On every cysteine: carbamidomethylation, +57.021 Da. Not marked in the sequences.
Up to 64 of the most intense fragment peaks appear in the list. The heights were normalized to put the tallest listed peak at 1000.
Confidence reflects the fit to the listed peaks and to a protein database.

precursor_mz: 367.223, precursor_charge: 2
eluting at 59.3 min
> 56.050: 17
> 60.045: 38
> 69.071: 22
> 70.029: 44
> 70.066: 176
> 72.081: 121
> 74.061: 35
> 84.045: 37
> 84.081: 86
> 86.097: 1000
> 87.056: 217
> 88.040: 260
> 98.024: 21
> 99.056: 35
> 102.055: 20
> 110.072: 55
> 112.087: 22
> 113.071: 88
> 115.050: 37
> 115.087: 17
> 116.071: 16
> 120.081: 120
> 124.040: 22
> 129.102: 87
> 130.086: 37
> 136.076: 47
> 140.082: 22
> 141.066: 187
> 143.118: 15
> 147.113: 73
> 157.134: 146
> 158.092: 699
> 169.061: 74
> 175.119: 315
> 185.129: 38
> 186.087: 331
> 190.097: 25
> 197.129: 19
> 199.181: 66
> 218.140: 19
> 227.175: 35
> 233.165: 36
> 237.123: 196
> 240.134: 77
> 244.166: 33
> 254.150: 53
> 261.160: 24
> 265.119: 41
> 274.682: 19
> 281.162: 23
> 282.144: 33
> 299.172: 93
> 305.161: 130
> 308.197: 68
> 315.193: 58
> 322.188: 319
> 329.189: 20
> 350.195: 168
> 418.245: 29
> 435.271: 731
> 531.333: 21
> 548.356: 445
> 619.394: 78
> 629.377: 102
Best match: GLAGLFR
Assignment confidence: 0.75
Fragment annotation:
immonium L/I 86.097
y3 435.271
y1-NH3 158.092
y2 322.188
y1 175.119
internal-LA-CO 157.134
y2-NH3 305.161
immonium F 120.081
b4 299.172
internal-LA 185.129
internal-LF-CO 233.165
y3-NH3 418.245
internal-LF 261.160
b4-H2O 281.162
immonium R-NH3 112.087
a2 143.118

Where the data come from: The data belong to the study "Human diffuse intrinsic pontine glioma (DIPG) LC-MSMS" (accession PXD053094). The sample is from Homo sapiens. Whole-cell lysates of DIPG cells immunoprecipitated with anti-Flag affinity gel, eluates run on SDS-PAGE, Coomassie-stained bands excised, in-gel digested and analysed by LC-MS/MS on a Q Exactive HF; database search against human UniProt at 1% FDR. The sample: material: anti-Flag immunoprecipitate from whole-cell lysate; extract: Flag affinity pull-down, SDS-PAGE gel bands. Proteins were digested with trypsin. Mass spectrometer Q Exactive HF, fragmentation HCD.